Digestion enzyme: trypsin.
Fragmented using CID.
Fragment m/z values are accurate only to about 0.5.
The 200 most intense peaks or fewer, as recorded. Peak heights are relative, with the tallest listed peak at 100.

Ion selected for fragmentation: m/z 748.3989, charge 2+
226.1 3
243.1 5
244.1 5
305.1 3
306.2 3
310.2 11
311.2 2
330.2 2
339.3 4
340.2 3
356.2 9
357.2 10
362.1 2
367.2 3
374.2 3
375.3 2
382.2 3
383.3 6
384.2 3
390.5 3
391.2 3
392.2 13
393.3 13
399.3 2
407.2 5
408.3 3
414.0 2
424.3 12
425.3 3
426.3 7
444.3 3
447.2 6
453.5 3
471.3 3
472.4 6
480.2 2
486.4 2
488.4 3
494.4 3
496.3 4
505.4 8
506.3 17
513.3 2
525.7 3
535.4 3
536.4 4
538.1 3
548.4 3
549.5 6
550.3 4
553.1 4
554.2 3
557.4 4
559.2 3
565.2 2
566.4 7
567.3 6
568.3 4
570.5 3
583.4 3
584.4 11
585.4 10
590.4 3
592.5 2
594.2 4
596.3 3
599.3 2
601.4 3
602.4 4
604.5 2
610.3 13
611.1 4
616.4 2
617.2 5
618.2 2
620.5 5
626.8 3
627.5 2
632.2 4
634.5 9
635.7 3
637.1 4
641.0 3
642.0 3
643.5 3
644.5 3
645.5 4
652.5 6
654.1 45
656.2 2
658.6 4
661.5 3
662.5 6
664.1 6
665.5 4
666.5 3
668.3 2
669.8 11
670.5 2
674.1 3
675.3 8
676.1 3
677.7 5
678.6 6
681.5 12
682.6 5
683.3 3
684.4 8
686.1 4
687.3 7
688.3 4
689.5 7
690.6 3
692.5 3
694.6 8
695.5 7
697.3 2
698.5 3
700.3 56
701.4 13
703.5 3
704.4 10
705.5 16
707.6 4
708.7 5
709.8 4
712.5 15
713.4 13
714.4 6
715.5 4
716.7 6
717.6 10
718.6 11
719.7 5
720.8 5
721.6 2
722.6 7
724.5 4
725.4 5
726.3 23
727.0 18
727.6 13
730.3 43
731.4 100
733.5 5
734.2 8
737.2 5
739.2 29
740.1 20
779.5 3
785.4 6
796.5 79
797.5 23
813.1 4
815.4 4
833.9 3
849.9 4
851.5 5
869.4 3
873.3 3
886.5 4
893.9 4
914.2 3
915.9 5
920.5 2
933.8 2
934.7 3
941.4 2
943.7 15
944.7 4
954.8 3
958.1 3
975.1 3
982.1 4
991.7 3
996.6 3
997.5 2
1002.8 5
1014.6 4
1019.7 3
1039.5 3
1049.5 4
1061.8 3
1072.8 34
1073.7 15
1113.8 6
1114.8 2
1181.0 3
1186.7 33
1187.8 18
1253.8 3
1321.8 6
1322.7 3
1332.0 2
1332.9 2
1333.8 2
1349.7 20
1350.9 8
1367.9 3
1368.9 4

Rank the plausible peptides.
  LLRVQADFENYK | 0.99

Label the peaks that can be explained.
m/z 310.2: y(2)
m/z 383.3: b(3)
m/z 424.3: y(3)
m/z 425.3: y(3) isotope
m/z 592.5: b(5)-18
m/z 610.3: b(5)
m/z 681.5: b(6)
m/z 682.6: b(6) isotope
m/z 700.3: y(5)
m/z 701.4: y(5) isotope
m/z 739.2: precursor-18^2
m/z 796.5: b(7)
m/z 797.5: b(7) isotope
m/z 815.4: y(6)
m/z 886.5: y(7)
m/z 943.7: b(8)
m/z 944.7: b(8) isotope
m/z 1072.8: b(9)
m/z 1073.7: b(9) isotope
m/z 1186.7: b(10)
m/z 1187.8: b(10) isotope
m/z 1349.7: b(11)
m/z 1350.9: b(11) isotope

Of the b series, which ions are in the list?
b3, b5, b6, b7, b8, b9, b10 and b11.

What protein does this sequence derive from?
Protein GrpE (grpE, P15874), residues 56 to 67.

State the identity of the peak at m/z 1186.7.
You are looking at b(10) at m/z 1186.7, which corresponds to the first 10 residues (LLRVQADFEN), charge 1+.

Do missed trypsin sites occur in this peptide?
Cleavage was missed after R3, for a total of 1.